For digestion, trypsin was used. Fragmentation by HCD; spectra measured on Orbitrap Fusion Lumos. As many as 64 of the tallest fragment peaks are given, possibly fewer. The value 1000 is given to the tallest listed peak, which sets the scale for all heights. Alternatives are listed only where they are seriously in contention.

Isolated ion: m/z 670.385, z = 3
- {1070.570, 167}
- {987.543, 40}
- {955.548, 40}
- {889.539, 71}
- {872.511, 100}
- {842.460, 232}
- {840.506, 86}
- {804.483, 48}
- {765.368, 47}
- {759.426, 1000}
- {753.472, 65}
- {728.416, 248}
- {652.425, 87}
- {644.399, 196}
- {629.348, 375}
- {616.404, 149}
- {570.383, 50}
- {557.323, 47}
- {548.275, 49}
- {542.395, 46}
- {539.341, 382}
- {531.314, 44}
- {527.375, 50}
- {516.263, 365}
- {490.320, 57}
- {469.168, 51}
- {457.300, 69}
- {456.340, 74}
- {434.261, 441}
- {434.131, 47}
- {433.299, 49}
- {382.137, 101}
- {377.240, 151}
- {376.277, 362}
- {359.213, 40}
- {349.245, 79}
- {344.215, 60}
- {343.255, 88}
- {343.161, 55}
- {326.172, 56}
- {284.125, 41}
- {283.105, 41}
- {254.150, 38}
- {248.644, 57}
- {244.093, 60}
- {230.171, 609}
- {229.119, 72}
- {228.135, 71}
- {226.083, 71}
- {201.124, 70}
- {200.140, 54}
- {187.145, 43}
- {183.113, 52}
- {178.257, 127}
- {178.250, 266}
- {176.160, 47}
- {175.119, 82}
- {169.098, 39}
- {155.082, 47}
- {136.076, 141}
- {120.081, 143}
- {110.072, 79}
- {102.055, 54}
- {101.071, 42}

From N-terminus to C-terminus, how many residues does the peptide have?
The peptide has 14 residues.

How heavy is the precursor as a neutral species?
2008.133 Da, calculated as (m/z − 1.00728) × 3.

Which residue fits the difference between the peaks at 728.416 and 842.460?
Spacing 114.044 -> asparagine (N), residue mass 114.043.

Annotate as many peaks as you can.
{"376.277": "y1", "539.341": "y2", "652.425": "y3", "753.472": "y4", "377.240": "y4(2+)", "840.506": "y5", "344.215": "b1", "516.263": "b3", "629.348": "b4", "728.416": "b5", "842.460": "b6", "955.548": "b7", "1070.570": "b8", "343.161": "internal NID", "136.076": "immonium Y", "230.171": "tag ion"}

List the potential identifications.
(tmt)-NGDIVNIDVSTLYK(tmt) (0.99)

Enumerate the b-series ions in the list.
b1, b3, b4, b5, b6, b7 and b8.

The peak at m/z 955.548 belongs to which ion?
That peak, m/z 955.548, is b7: the first 7 residues (NGDIVNI), charge 1+.

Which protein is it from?
Methionine aminopeptidase (map, B8FQ36), residues 130 to 143.

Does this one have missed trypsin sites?
It has none.